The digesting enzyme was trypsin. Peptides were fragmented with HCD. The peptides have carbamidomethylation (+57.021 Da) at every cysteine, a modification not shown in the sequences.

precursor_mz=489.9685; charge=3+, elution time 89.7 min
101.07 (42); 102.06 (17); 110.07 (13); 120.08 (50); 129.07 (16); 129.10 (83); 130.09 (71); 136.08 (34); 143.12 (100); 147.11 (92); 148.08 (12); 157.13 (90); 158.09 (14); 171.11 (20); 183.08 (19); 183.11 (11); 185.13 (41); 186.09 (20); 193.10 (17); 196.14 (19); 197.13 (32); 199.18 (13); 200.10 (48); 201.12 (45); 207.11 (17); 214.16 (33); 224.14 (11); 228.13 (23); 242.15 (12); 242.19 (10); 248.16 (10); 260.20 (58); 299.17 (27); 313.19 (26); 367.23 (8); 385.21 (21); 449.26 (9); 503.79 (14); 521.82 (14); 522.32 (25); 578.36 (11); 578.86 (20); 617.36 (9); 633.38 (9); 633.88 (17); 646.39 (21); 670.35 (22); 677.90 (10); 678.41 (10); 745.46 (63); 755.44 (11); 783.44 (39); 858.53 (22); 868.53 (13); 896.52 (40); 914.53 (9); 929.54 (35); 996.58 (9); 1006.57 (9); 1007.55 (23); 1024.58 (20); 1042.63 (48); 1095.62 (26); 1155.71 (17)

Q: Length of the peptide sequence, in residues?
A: 13 residues.

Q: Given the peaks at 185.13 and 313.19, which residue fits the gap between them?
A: The spacing comes out at 128.06. That corresponds to glutamine (Q), residue mass 128.06.

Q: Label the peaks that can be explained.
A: 147.11 (y1), 260.20 (y2), 929.54 (y8), 1042.63 (y9), 521.82 (y9++), 1155.71 (y10), 578.36 (y10++), 677.90 (y12++), 185.13 (b2), 313.19 (b3), 129.10 (y1-H2O), 130.09 (y1-NH3), 242.19 (y2-H2O), 633.38 (y11-H2O++), 633.88 (y11-NH3++), 157.13 (a2), 101.07 (Imm-Q), 102.06 (Imm-E), 678.41 (y12++ isotope)

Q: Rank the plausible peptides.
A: LAQILAARELEIK
How sure: very strong
Next best: -